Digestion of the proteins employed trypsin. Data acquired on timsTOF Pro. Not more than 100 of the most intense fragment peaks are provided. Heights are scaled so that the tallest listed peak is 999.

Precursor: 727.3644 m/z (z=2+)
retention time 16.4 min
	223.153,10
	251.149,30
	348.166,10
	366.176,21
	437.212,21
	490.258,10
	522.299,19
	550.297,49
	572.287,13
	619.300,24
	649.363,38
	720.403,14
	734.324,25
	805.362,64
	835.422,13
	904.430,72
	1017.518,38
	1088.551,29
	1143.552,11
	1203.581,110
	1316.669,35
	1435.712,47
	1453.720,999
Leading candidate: HLDALVADEDLSR [confident, 99%]
Mods: none | Molecular formula: C61H100N18O23 | Calculated monoisotopic mass: 1452.7209 Da | Mass error: -4.6 ppm | Share of listed intensity explained: 96% | Bonds covered: 9 of 12 | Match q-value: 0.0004 | Neutral mass: 1452.714 Da
Assignments: 1453.72: parent, 1203.58: y11, 904.43: y8, 805.36: y7, 550.30: b5, 649.36: b6, 1017.52: y9, 1316.67: y12, 251.15: b2, 1088.55: y10, 734.32: y6, 619.30: y5, 366.18: b3, 437.21: b4, 522.30: a5, 720.40: b7, 835.42: b8, 348.17: b3-18, 490.26: y4, 223.15: a2